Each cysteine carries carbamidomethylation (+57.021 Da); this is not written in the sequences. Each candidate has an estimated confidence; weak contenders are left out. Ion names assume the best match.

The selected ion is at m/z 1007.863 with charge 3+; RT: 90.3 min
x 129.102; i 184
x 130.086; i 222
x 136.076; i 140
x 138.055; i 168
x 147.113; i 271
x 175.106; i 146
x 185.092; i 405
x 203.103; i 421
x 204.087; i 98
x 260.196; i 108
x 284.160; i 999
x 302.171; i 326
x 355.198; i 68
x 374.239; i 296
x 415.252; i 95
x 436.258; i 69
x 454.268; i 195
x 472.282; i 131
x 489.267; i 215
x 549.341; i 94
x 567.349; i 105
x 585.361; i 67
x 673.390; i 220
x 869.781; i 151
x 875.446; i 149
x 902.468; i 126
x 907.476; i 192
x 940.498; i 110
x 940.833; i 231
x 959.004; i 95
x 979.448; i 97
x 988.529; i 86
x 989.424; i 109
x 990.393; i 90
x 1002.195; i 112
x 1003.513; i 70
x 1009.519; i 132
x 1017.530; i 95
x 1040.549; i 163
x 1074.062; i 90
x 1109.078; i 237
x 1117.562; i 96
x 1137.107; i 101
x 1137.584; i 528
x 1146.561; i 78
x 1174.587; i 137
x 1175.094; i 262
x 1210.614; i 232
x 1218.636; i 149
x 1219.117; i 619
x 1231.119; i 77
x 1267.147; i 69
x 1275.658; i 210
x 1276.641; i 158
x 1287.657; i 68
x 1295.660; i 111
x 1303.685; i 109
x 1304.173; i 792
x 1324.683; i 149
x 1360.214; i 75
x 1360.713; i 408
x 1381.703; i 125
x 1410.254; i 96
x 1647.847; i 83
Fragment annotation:
147.113,y1 +K
260.196,y2 +I
374.239,y3 +N
489.267,y4 +D
673.390,y6 +AI
875.446,y8 +SD
988.529,y9 +L
1647.847,y15
902.468,y16 2+ +R
959.004,y17 2+ +I
1040.549,y18 2+ +Y
1109.078,y19 2+ +H
1137.584,y20 2+ +G
1219.117,y21 2+ +Y
1275.658,y22 2+ +L
1304.173,y23 2+ +G
1360.713,y24 2+ +L
907.476,y24 3+
1410.254,y25 2+ +V
940.498,y25 3+
203.103,b2 +TT
302.171,b3 +V
415.252,b4 +L
472.282,b5 +G
585.361,b6 +L
1218.636,b11
1017.530,b18 2+
1074.062,b19 2+ +L
1117.562,b20 2+ +S
1175.094,b21 2+ +D
1210.614,b22 2+ +A
1267.147,b23 2+ +I
1324.683,b24 2+ +D
1381.703,b25 2+ +N
129.102,y1-H2O
130.086,y1-NH3
1295.660,y23-NH3 2+
185.092,b2-H2O
284.160,b3-H2O
454.268,b5-H2O
567.349,b6-H2O
175.106,a2
1002.195,parent-NH3 3+
136.076,Imm-Y
940.833,y25 3+ M+1
Peptide: TTVLGLYGHYIRPQ(deam)VGNYLSDAIDNIK - 0.55; or TTVLGLYGHYIRPQVGN(deam)YLSDAIDNIK - 0.40
Protein's organism: Dicentrarchus labrax

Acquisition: Origin (species): Dicentrarchus labrax. Recorded for this sample: material: blood serum. The digest was prepared with trypsin. The mass spectrometer was Orbitrap Exploris 480.